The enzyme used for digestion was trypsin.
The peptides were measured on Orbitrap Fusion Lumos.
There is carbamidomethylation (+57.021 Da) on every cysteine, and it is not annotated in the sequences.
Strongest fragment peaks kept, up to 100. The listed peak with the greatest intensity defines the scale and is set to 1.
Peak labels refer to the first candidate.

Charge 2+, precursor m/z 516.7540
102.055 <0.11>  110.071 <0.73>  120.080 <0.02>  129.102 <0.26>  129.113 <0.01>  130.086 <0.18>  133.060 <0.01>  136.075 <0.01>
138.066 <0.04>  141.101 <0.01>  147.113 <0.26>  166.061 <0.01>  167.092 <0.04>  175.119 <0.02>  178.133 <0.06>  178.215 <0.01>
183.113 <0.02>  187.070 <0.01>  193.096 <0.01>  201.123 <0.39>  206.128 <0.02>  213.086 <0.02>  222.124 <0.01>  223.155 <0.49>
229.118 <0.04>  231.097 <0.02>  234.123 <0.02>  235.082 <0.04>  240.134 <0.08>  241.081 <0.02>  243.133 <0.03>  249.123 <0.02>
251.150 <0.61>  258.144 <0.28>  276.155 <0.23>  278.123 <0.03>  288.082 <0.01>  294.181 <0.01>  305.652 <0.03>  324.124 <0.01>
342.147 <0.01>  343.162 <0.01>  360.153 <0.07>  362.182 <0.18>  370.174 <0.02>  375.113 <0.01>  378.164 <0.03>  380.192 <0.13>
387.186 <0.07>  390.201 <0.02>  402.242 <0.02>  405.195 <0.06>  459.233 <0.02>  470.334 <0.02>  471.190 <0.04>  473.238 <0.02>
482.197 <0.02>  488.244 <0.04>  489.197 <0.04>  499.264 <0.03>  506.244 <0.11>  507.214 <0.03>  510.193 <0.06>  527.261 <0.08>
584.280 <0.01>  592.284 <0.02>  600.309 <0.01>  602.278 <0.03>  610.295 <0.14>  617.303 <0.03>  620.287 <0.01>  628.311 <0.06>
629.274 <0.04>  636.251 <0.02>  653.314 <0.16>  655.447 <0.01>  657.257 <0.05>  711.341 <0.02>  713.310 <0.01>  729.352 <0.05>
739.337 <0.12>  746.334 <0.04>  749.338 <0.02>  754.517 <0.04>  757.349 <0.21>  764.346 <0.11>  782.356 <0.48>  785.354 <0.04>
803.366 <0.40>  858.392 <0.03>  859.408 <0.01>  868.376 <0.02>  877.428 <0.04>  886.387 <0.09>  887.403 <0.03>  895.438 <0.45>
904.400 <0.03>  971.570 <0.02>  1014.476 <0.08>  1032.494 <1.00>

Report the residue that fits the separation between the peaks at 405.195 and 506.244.
A residue mass of 101.048, that of threonine (T), matches the observed gap of 101.049.

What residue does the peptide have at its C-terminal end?
Lysine, i.e. K.

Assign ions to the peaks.
immonium E	102.055
immonium H	110.071
immonium F	120.080
y1-H2O	129.102
y1-NH3	130.086
y1	147.113
internal TE-H2O	213.086
a2	223.155
internal TE	231.097
internal LE	243.133
internal FT	249.123
b2	251.150
y2-H2O	258.144
y2	276.155
b5-H2O++	305.652
internal EFT-H2O	360.153
b3-H2O	362.182
b6-H2O++	370.174
internal EFT	378.164
b3	380.192
y3-H2O	387.186
internal LEF	390.201
y3	405.195
a4	499.264
y4	506.244
b4	527.261
a5	600.309
b5-H2O	610.295
b5	628.311
y5	653.314
a6	729.352
b6-H2O	739.337
b6	757.349
y6-H2O	764.346
y6	782.356
a7	858.392
b7-H2O	868.376
y7-H2O	877.428
b7	886.387
y7	895.438
p	1032.494

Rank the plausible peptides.
HLEFTEEK
Match probability: 99%

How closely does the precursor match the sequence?
A theoretical m/z of 516.7535 puts the error at +1.0 ppm.